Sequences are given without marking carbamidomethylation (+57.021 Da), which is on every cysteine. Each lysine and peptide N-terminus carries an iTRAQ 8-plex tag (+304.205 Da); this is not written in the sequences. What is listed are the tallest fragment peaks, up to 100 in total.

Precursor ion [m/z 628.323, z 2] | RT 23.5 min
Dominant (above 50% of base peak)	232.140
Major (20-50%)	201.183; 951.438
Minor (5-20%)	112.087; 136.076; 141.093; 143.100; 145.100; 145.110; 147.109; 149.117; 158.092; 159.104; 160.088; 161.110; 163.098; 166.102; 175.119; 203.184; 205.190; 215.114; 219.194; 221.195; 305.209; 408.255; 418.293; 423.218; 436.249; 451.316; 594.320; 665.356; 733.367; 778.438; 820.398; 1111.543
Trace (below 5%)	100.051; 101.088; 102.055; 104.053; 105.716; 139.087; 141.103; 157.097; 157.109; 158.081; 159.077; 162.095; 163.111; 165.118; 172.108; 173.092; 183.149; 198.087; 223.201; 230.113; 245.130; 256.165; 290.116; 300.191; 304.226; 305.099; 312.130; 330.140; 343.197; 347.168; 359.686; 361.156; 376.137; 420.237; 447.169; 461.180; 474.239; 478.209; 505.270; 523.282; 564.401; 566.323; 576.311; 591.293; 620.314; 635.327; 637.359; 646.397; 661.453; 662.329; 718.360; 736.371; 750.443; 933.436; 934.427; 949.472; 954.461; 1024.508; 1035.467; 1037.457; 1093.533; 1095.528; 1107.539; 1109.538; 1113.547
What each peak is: 175.12: y1+ | 232.14: y2+ | 347.17: y3+ | 478.21: y4+ | 591.29: y5+ | 662.33: y6+ | 733.37: y7+ | 820.40: y8+ | 436.25: b1+ | 523.28: b2+ | 594.32: b3+ | 665.36: b4+ | 778.44: b5+ | 1024.51: b7+ | 157.11: y1-H2O+ | 158.09: y1-NH3+ | 215.11: y2-NH3+ | 330.14: y3-NH3+ | 461.18: y4-NH3+ | 505.27: b2-H2O+ | 576.31: b3-H2O+ | 408.26: a1+ | 566.32: a3+ | 230.11: int(SAA) | 256.17: int(AAL) | 343.20: int(SAAL) | 104.05: imm(M) | 112.09: imm(R-NH3)
Putative peptide: MSAALMDGR, probability 0.99
Modified residues: only the fixed ones | Monoisotopic mass: 1254.6367 Da | Cleavages seen: 8 of 8 | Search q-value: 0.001 | Precursor neutral mass: 1254.631 Da

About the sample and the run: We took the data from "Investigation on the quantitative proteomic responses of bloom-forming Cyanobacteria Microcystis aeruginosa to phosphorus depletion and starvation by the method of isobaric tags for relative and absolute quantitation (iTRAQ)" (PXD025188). Source species: Microcystis aeruginosa. The sample: strain: FACHB-905; material: cells; medium: BG-11 with varied phosphorus; time: 7 days; mixed conditions: phosphorus 5.4 mg/L (2 replicates), 0.054 mg/L (3 replicates), 0 mg/L (3 replicates); fraction: SCX fraction 6. The peptides come from proteins digested with trypsin. Acquired on Q Exactive HF with HCD.